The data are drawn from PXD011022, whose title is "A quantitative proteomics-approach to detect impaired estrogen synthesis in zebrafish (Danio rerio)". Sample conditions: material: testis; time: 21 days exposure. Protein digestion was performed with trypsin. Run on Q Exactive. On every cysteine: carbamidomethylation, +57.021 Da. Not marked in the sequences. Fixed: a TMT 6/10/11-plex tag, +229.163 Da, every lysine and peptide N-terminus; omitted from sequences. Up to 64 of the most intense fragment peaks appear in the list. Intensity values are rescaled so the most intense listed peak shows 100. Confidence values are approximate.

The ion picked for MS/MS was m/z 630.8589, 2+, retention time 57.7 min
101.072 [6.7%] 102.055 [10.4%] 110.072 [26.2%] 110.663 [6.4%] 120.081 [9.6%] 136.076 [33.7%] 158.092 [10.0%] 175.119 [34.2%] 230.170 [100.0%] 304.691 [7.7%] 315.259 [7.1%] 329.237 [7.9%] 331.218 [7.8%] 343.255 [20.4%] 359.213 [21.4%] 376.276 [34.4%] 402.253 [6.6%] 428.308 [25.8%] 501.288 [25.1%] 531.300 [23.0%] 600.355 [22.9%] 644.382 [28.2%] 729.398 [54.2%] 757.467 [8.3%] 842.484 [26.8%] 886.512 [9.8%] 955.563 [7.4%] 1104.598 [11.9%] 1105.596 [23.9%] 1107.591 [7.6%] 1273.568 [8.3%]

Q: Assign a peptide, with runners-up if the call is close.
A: EAAVELLMR, 0.99

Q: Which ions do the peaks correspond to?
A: Imm-E at 102.055, y1-NH3 at 158.092, y1 at 175.119, intact tag at 230.170, a1 at 331.218, b1 at 359.213, a2 at 402.253, b3 at 501.288, b4 at 600.355, b5 at 729.398, b6 at 842.484, b7 at 955.563

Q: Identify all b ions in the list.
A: b1, b3, b4, b5, b6 and b7.

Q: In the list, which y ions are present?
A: y1.

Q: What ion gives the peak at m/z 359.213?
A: mz=359.213; ion=b1; description=the first residue (E), charge 1+